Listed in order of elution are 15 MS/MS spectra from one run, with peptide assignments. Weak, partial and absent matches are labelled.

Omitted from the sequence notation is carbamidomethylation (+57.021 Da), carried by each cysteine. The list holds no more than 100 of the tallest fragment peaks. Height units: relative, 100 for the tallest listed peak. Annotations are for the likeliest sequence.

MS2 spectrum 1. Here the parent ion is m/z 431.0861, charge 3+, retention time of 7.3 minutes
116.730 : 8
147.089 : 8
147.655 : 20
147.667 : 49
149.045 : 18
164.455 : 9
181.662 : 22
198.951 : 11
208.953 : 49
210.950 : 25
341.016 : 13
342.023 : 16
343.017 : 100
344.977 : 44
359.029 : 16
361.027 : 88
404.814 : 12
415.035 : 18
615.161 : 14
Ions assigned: no assignments
Potential peptides: no confident match

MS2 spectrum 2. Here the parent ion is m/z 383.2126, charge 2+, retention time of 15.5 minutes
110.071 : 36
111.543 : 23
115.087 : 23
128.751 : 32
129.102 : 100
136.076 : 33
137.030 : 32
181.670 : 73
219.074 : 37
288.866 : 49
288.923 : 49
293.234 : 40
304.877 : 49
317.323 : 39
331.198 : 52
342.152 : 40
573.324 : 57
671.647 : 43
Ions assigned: no assignments
Potential peptides: unassigned

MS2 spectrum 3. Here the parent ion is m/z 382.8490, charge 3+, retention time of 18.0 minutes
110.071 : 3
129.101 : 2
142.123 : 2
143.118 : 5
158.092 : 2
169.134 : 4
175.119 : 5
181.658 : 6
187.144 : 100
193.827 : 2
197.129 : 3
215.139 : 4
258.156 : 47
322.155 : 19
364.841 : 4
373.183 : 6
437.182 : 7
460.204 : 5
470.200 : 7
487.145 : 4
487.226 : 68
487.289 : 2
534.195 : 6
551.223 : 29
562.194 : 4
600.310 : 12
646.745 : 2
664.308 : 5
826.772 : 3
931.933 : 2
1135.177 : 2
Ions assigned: no assignments
Potential peptides: none found

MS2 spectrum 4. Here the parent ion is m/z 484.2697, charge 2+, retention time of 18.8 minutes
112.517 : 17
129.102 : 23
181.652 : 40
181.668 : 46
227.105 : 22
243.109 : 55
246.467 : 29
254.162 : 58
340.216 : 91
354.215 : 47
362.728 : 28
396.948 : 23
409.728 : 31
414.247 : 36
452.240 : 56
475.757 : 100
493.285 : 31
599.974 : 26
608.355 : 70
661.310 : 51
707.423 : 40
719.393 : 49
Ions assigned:
* 254.162 = b2 +RP
* 608.355 = b5 +KPE
* 707.423 = b6 +V
* 354.215 = b6 2+
* 243.109 = y3-H2O
* 409.728 = b7-NH3 2+
* 475.757 = parent-NH3 2+
Potential peptides:
1) RPKPEVQGG (0.45)

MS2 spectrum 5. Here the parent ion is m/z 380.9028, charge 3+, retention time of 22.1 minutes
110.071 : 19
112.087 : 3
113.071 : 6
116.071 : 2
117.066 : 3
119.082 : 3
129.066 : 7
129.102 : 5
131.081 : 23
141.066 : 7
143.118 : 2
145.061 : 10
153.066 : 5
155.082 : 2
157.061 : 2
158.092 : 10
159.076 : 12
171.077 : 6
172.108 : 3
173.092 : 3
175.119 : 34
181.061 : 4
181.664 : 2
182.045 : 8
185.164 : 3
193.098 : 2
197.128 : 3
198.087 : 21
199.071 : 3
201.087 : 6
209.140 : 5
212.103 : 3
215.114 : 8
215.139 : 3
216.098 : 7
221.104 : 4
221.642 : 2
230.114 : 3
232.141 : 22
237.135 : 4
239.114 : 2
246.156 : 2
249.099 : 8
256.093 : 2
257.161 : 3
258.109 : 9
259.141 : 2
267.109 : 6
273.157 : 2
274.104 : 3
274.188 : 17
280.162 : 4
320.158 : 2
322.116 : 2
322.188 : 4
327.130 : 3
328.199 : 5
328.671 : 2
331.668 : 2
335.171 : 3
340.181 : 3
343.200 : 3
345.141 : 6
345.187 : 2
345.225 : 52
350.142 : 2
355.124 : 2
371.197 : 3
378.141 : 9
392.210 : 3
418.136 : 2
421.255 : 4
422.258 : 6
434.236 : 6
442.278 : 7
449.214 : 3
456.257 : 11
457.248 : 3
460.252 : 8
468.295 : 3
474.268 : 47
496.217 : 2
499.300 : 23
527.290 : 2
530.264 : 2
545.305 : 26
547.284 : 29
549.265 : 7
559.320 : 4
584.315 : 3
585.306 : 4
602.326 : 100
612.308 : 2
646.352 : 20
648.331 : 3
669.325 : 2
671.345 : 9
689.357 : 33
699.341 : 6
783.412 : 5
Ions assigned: no assignments
Potential peptides: no peptide assigned

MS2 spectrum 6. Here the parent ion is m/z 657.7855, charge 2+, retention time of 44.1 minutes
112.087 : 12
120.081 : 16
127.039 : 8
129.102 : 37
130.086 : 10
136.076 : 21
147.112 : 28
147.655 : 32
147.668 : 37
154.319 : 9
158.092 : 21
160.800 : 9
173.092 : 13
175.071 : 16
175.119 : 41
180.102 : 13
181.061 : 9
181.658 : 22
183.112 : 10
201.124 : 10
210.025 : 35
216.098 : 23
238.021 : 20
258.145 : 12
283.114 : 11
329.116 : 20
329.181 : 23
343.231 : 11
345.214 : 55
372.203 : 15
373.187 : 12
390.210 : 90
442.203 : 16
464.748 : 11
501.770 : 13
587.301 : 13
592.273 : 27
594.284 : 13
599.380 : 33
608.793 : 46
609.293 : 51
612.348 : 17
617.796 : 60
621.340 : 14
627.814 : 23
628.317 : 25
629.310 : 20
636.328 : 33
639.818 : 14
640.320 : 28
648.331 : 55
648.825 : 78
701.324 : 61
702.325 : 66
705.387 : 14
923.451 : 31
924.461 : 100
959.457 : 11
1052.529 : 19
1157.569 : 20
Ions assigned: no assignments
Potential peptides: no confident match

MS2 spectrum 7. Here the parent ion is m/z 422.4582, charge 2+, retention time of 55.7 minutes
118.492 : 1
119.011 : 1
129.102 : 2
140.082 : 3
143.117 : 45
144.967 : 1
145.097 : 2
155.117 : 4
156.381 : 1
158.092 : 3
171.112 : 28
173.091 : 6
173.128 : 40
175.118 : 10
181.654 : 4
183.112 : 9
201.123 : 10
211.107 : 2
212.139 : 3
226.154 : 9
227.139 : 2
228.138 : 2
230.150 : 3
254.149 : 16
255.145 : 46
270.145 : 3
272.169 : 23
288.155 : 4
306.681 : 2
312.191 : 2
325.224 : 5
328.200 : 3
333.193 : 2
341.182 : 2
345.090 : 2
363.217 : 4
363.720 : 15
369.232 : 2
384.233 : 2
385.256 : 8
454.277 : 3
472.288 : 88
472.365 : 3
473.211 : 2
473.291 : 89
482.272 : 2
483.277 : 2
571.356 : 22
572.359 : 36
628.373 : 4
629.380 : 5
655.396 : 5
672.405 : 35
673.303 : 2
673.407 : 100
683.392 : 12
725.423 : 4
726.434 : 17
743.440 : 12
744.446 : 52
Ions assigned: no assignments
Potential peptides: no confident match
Several fragments fit a peptide of similar m/z: VATVSLPR [z=2] - b2 171.112, y1 175.118, y3 385.256, y4 472.288, y5 571.356, y6 672.405, y7 743.440

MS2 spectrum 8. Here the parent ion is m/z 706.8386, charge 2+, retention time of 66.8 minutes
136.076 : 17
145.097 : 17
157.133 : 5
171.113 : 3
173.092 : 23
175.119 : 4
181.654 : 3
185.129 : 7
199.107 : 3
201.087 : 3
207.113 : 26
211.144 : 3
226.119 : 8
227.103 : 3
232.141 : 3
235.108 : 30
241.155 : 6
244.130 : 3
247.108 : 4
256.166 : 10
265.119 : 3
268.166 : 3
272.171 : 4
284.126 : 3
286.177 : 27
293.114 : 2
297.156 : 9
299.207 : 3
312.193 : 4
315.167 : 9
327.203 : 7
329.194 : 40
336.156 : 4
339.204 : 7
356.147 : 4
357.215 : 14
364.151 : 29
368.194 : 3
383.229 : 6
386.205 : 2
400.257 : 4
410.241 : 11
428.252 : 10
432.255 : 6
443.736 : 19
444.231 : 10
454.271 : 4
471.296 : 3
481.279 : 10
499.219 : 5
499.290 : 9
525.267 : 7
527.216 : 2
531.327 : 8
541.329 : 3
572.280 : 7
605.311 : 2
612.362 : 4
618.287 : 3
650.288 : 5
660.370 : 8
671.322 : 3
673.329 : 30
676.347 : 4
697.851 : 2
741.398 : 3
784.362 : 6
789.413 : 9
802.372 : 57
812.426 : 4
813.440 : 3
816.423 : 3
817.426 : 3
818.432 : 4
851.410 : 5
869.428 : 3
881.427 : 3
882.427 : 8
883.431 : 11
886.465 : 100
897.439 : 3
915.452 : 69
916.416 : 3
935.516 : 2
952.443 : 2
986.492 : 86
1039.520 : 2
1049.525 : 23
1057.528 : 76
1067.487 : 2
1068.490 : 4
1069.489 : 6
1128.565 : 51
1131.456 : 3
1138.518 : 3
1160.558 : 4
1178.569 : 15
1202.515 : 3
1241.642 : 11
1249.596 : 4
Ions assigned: no assignments
Potential peptides: no confident match
Several fragments fit a peptide of similar m/z: TALAAALETQDGPR [z=2] - b2 173.092, y1 175.119, y2 272.171, b3 286.177, y3 329.194, b4 357.215, b5 428.252, b6 499.290, y5 572.280, y6 673.329, y7 802.372, y8 915.452, y9 986.492, y10 1057.528, y11 1128.565, y12 1241.642

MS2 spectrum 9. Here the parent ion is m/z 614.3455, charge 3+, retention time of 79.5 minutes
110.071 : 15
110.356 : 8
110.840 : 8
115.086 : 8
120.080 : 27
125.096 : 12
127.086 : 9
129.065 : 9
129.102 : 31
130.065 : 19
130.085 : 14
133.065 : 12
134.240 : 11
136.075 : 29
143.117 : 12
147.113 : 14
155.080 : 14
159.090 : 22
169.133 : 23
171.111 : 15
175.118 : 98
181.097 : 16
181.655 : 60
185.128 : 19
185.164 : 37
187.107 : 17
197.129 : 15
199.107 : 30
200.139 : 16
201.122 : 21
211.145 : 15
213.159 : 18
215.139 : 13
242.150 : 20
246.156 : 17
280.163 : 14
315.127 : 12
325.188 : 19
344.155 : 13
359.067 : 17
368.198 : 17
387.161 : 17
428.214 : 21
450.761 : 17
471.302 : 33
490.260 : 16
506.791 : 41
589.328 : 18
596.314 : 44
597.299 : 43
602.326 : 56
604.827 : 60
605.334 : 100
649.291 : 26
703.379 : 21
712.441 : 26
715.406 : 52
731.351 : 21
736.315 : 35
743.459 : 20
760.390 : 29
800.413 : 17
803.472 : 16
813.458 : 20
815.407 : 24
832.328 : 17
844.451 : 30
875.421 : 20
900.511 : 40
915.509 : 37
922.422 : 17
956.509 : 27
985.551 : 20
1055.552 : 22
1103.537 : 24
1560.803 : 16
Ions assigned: no assignments
Potential peptides: no confident match

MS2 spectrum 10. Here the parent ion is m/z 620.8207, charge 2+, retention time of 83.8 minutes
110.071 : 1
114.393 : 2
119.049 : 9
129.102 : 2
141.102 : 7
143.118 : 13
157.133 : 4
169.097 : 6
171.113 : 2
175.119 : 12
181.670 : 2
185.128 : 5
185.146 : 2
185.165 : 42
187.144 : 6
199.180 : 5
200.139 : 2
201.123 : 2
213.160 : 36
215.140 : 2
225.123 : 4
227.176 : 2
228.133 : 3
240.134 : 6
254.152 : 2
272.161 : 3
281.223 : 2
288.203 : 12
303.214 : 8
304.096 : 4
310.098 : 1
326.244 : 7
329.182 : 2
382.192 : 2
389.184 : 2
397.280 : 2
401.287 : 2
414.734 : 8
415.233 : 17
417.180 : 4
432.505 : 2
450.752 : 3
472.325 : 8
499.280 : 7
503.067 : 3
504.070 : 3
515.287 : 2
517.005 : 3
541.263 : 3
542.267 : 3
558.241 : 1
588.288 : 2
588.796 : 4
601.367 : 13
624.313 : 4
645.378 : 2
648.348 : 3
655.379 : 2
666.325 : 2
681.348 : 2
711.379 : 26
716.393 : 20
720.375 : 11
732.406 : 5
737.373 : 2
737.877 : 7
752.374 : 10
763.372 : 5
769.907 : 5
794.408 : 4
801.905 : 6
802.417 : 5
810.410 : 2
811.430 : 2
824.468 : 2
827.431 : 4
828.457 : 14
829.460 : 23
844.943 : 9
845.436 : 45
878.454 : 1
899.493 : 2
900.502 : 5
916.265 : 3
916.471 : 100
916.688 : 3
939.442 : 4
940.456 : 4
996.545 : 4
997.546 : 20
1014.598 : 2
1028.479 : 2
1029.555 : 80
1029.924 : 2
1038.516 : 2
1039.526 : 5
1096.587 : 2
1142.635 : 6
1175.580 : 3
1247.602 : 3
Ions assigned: no assignments
Potential peptides: unassigned
Several fragments fit a peptide of similar m/z: VLIAEDEALIR [z=2] - y1 175.119, b2 213.160, y2 288.203, b3 326.244, b4 397.280, y3 401.287, y4 472.325, y5 601.367, y6 716.393, y7 845.436, y8 916.471, y9 1029.555, y10 1142.635

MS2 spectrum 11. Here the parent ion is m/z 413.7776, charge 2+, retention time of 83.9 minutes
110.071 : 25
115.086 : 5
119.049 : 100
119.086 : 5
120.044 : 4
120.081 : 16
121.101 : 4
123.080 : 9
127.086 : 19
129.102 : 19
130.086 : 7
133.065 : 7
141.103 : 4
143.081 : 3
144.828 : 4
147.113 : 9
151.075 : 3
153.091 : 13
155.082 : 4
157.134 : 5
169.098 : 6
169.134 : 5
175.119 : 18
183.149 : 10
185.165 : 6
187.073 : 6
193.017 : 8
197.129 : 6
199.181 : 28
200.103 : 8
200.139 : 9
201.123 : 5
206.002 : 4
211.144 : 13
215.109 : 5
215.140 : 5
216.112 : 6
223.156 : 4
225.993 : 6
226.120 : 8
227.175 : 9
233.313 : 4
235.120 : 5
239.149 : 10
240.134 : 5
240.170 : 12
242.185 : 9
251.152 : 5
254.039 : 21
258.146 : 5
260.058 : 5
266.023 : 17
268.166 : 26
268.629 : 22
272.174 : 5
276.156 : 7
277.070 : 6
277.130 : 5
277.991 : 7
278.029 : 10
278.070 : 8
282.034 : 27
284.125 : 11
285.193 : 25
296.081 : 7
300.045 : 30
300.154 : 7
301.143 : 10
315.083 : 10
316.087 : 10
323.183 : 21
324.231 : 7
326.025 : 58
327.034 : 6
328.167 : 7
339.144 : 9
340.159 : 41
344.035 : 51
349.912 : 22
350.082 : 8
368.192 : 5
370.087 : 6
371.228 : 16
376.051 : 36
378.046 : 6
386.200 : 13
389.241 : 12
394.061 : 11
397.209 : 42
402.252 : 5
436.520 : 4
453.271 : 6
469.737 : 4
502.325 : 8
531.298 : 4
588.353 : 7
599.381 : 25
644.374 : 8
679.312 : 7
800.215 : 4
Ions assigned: no assignments
Potential peptides: unidentified

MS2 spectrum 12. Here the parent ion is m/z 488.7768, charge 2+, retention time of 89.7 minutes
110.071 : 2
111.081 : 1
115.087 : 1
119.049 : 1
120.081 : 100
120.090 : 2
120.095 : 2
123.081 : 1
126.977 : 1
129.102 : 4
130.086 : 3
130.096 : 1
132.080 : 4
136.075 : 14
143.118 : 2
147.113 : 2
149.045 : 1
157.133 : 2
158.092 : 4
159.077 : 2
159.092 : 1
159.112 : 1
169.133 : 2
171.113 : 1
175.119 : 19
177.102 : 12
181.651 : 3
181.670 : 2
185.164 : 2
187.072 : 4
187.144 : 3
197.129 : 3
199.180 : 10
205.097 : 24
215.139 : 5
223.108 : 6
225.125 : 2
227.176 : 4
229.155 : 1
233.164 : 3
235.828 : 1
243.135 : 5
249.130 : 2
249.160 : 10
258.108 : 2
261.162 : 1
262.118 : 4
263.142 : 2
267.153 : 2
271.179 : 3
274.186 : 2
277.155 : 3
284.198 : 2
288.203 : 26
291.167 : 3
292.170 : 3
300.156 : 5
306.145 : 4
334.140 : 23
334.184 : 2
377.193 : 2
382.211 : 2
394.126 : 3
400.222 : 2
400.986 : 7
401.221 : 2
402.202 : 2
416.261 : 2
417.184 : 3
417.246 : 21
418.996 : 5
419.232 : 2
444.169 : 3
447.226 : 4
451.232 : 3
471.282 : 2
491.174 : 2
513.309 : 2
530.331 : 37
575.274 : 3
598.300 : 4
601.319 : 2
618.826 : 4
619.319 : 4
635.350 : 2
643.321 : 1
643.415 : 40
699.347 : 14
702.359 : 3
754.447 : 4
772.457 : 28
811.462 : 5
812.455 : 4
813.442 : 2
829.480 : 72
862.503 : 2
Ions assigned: no assignments
Potential peptides: unassigned

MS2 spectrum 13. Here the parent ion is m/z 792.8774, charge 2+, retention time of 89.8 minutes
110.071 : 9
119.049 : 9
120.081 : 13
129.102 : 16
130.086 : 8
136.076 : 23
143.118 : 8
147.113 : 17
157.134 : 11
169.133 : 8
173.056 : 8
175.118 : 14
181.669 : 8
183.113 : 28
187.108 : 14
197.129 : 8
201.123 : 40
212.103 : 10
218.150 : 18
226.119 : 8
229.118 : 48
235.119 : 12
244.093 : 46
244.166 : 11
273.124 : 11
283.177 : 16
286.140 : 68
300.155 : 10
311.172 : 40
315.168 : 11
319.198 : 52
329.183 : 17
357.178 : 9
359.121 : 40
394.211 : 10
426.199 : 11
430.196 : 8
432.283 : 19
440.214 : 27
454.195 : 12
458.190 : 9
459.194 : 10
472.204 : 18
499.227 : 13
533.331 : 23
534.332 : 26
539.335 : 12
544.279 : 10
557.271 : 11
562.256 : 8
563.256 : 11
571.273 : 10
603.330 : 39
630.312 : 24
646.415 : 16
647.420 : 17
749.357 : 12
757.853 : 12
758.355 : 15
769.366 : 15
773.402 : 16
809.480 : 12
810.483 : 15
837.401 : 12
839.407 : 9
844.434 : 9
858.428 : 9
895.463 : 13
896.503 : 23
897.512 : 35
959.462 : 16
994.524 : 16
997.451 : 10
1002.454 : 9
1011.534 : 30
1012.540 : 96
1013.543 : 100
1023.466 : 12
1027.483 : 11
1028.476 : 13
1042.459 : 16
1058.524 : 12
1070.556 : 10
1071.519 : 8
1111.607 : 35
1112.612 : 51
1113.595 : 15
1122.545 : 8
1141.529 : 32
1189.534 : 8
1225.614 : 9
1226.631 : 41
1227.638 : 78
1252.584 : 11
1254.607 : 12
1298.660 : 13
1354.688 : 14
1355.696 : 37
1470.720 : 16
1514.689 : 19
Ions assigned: no assignments
Potential peptides: no reliable match
Several fragments fit a peptide of similar m/z: LDGADVDSYLTITAK [z=2] - y1 147.113, y2 218.150, b2 229.118, b3 286.140, y3 319.198, b4 357.178, y4 432.283, b5 472.204, y5 533.331, b6 571.273, y6 646.415, y7 809.480, y8 896.503, y9 1011.534

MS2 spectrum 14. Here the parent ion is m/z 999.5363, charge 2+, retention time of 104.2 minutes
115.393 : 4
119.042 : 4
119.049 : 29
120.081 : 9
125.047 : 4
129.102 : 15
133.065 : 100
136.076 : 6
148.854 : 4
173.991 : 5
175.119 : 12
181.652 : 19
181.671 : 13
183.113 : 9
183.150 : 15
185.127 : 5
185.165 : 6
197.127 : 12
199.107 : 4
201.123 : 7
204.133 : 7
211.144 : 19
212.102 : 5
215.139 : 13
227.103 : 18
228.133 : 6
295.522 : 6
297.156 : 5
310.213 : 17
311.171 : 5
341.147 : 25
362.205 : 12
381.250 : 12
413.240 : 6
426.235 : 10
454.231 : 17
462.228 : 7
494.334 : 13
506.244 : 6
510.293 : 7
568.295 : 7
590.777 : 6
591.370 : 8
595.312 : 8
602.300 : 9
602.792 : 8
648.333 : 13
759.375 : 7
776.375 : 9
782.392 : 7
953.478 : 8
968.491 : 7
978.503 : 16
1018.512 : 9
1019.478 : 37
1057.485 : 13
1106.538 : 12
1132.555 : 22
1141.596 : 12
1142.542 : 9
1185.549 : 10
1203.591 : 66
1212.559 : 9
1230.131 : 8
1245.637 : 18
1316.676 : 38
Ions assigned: no assignments
Potential peptides: unknown

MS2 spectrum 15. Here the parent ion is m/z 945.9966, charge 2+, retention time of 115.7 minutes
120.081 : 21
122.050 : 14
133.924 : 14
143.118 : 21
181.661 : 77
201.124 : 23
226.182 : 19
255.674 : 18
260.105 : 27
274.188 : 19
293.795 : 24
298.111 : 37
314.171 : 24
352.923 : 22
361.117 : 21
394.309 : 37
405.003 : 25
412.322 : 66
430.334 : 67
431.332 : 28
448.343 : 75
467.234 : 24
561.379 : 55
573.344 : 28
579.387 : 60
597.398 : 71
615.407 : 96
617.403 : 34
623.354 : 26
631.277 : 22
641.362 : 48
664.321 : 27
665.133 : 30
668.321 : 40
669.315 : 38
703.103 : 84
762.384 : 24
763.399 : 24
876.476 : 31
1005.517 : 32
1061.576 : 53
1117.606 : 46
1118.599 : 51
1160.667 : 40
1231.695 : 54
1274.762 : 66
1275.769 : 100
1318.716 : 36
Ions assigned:
* 1061.576 = y9
* 1160.667 = y10 +V
* 1231.695 = y11 +A
* 1318.716 = y12 +S
* 260.105 = b2 +VC
Potential peptides:
1) VCAELSAVTLTEELLSR (0.90)

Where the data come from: Organism: Mycobacterium tuberculosis H37Rv. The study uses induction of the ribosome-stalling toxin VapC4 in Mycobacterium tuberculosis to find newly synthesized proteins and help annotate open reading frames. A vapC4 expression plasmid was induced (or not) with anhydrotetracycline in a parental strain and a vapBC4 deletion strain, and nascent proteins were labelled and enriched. Proteins were cut into peptides with trypsin. What were the spectra measured on? Orbitrap Eclipse.